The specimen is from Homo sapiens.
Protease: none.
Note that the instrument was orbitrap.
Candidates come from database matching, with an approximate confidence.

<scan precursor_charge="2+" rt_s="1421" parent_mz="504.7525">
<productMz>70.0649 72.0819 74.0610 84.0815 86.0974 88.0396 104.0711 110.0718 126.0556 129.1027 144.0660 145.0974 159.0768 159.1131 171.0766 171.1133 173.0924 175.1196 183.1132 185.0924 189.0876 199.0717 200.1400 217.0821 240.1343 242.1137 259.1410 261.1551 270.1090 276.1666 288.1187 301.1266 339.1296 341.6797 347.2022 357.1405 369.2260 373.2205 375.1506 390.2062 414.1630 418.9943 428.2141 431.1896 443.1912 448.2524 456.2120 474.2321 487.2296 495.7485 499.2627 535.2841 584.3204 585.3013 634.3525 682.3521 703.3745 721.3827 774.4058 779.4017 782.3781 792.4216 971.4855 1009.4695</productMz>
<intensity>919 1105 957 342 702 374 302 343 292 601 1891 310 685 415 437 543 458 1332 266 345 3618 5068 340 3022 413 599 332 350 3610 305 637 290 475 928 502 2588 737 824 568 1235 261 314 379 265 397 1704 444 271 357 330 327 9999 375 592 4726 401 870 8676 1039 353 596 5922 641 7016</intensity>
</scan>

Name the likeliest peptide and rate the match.
DTASVSTATR
Est. probability: 0.99

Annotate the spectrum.
175.1196 y1 | 276.1666 y2 | 347.2022 y3 | 448.2524 y4 | 535.2841 y5 | 634.3525 y6 | 721.3827 y7 | 792.4216 y8 | 217.0821 b2 | 288.1187 b3 | 375.1506 b4 | 259.1410 y2-NH3 | 703.3745 y7-H2O | 774.4058 y8-H2O | 199.0717 b2-H2O | 270.1090 b3-H2O | 357.1405 b4-H2O | 456.2120 b5-H2O | 88.0396 a1 | 189.0876 a2 | 495.7485 precursor-H2O 2+ | 145.0974 internal TA-CO | 159.0768 internal AS | 173.0924 internal TA | 72.0819 imm(V) | 74.0610 imm(T)

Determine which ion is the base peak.
m/z 535.2841 is y5: the last 5 residues (STATR), charge 1+.

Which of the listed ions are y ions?
y1, y2, y3, y4, y5, y6, y7 and y8.

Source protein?
Kin of IRRE-like protein 1 (KIRREL1, Q96J84), residues 557 to 566.

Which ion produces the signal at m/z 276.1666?
m/z: 276.1666 | Ion: y2 | Description: the last 2 residues (TR), charge 1+